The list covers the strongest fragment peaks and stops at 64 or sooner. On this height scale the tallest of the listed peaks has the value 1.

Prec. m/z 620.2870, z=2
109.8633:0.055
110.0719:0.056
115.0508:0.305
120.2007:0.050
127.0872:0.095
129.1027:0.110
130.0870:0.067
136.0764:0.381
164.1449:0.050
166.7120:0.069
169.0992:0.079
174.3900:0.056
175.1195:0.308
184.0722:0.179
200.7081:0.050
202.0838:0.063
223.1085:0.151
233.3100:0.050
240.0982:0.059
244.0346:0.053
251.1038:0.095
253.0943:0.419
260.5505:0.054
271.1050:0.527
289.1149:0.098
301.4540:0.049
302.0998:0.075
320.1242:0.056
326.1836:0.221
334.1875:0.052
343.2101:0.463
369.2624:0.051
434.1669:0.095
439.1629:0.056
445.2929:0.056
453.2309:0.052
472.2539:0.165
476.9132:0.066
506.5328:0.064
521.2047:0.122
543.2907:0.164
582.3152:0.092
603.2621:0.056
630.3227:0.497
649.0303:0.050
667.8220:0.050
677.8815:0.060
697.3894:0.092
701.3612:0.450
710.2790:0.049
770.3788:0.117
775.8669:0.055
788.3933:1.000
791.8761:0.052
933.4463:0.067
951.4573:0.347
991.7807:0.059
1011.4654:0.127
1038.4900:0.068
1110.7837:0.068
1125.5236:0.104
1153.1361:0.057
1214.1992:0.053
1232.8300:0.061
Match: [+43.0058]-ASSYSASAEPAR (secure, 99%)
PTMs: carbamylation on the N-terminus; Mass error: +5.4 ppm; Intensity explained: 68%; Cleavages seen: 10 of 11; Source protein: Enoyl-[acyl-carrier-protein] reductase, mitochondrial (MECR, Q9BV79); Species: Homo sapiens
Explained peaks: b(1) at 115.0508; imm. Y at 136.0764; internal PA at 169.0992; y(1) at 175.1195; b(2)-H2O at 184.0722; b(2) at 202.0838; internal SY-CO at 223.1085; internal SY at 251.1038; b(3)-H2O at 271.1050; b(3) at 289.1149; y(3)-NH3 at 326.1836; y(3) at 343.2101; b(4)-H2O at 434.1669; y(4) at 472.2539; b(5)-H2O at 521.2047; y(5) at 543.2907; y(6) at 630.3227; y(7) at 701.3612; y(8)-H2O at 770.3788; y(8) at 788.3933; y(9)-H2O at 933.4463; y(9) at 951.4573; y(10) at 1038.4900; y(11) at 1125.5236

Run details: Sample: Homo sapiens. For these spectra the fragmentation method was HCD.